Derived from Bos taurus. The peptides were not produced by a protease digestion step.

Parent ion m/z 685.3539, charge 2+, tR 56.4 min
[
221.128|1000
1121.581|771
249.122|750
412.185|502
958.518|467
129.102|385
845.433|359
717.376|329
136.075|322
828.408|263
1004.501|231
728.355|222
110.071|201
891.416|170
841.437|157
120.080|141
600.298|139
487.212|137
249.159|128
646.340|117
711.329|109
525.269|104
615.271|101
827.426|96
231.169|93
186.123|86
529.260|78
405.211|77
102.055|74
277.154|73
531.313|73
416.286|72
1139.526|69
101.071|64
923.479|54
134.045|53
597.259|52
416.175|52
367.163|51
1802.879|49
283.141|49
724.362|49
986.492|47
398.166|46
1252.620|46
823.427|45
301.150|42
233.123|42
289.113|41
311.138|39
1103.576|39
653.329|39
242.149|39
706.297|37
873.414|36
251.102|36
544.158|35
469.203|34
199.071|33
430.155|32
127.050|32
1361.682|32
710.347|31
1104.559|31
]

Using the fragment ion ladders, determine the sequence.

The precursor ion (m/z 685.3539, charge 2+) has a neutral mass of 1368.693 Da.

From a start of water plus a proton (19.018), the y ions read from the C-terminal end:
y2 231.169: +212.151 = maybe L/I + V; order not shown
y4 416.286: +185.117 = maybe G + K; order not shown
y5 531.313: +115.027 = D
y6 646.340: +115.027 = D
y7 717.376: +71.036 = A
y8 845.433: +128.057 = Q
y9 958.518: +113.085 = L/I
y10 1121.581: +163.063 = Y
Last y -> MH+ (whole peptide): 248.12 = maybe F + T; order not shown

b series, read from the N-terminus, beginning at a proton (1.007):
b2 249.122: +248.115 = maybe F + T; order not shown
b3 412.185: +163.063 = Y
b4 525.269: +113.084 = L/I
b5 653.329: +128.060 = Q
b6 724.362: +71.033 = A
b? 1139.526: +415.164 = unidentified residues
b? 1252.620: +113.094 = L/I
Beyond the last b ion, up to the whole peptide (MH+, less water): 99.07 = V

Reading, N- to C-terminus: [248.115 Da]YLQADD[185.117 Da]LV (unresolved stretches are given as masses). Leu and Ile weigh the same, so both are written L.

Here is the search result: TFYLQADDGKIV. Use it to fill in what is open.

248.115 = TF (calculated 248.116)
185.117 = GK (calculated 185.116)
Calculated mass 1368.693 Da; observed 1368.693 Da.

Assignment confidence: 99%
Assigned peaks:
231.169	y2+
416.286	y4+
531.313	y5+
646.340	y6+
717.376	y7+
845.433	y8+
958.518	y9+
1121.581	y10+
249.122	b2+
412.185	b3+
525.269	b4+
653.329	b5+
724.362	b6+
1139.526	b10+
1252.620	b11+
827.426	y8-H2O+
828.408	y8-NH3+
1103.576	y10-H2O+
1104.559	y10-NH3+
221.128	a2+
186.123	internal-GK
242.149	internal-LQ
249.159	internal-YL-CO
277.154	internal-YL
283.141	internal-FY-CO
301.150	internal-DGK
311.138	internal-FY
405.211	internal-YLQ
416.175	internal-DDGK
430.155	internal-QADD
101.071	imm(Q)
120.080	imm(F)
136.075	imm(Y)